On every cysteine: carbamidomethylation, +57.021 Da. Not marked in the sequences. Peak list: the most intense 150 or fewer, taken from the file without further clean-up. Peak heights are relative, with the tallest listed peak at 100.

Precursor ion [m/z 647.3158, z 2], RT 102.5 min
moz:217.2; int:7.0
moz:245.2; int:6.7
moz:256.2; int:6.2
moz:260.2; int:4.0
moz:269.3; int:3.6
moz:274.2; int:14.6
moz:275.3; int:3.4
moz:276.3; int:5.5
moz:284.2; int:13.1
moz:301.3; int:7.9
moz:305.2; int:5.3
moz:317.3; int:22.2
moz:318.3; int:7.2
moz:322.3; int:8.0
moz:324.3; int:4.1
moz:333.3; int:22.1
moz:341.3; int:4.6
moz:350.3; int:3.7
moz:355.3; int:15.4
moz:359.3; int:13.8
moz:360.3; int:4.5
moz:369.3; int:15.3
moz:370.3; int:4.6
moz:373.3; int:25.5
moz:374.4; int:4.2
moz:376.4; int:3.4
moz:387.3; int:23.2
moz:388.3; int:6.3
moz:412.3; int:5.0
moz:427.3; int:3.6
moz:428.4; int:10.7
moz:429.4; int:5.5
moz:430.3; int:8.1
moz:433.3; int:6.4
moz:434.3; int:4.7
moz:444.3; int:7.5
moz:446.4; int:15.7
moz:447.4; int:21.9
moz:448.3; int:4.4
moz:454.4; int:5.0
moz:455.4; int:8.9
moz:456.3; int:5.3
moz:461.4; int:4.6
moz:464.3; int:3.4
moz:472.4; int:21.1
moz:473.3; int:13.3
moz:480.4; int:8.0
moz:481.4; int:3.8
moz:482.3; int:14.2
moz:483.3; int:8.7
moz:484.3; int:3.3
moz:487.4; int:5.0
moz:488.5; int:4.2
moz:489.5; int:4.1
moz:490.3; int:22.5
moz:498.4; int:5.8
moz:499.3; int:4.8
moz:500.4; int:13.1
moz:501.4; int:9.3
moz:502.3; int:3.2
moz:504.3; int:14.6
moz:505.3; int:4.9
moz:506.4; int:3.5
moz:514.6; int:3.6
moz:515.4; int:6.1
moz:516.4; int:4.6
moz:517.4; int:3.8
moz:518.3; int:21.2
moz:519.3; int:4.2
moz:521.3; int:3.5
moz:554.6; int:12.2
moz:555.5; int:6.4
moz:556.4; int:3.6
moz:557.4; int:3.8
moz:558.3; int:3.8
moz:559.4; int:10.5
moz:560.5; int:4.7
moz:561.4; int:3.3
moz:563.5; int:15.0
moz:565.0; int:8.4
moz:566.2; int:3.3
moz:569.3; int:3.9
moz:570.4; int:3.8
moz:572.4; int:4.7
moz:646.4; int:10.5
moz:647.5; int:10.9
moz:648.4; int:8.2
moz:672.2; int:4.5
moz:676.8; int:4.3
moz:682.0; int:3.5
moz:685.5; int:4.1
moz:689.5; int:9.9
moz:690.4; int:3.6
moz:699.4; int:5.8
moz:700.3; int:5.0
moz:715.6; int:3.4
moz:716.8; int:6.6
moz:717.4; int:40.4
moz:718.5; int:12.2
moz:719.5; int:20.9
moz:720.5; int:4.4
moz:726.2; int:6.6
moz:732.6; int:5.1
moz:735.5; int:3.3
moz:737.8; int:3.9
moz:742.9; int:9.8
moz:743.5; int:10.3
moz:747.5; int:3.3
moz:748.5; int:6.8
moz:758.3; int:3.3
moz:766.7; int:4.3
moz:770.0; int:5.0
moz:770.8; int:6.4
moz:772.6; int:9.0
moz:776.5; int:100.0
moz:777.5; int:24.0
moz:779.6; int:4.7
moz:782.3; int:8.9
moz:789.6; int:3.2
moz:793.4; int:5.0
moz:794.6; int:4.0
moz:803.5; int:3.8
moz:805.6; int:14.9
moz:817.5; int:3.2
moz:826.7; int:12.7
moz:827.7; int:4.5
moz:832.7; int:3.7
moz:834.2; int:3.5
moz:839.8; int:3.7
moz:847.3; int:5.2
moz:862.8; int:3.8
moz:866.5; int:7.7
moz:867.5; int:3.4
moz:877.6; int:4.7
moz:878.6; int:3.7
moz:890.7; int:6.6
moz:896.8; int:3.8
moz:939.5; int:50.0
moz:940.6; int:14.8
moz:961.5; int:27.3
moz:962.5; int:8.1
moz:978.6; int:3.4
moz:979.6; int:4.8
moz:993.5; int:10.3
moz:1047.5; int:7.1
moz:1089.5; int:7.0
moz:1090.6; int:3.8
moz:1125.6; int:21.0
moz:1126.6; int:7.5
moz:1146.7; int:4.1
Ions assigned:
mz,ion
333.3,y3+
480.4,y4+
719.5,y7+
776.5,y8+
939.5,y9+
1125.6,y10+
563.5,y10++
355.3,b3+
518.3,b4+
717.4,b7+
961.5,b9+
1089.5,b10+
1146.7,b11+
500.4,b4-H2O+
699.4,b7-H2O+
490.3,a4+
689.5,a7+
519.3,b4+ M+1
718.5,b7+ M+1
720.5,y7+ M+1
777.5,y8+ M+1
940.6,y9+ M+1
962.5,b9+ M+1
1090.6,b10+ M+1
1126.6,y10+ M+1
Candidates, best first:
* APWYGAAPFKGE | high, 99%
Mass error: -1.5 ppm
Bonds covered: 9 of 11
Precursor neutral mass: 1292.617 Da
Order taken from the database: A1-P2

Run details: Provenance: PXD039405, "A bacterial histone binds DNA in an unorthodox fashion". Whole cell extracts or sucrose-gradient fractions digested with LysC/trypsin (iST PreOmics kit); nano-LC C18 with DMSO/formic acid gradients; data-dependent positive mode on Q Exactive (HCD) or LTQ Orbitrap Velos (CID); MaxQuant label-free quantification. The protease here was trypsin. Acquired with CID fragmentation. MS2 resolution: low (0.5 m/z tolerance).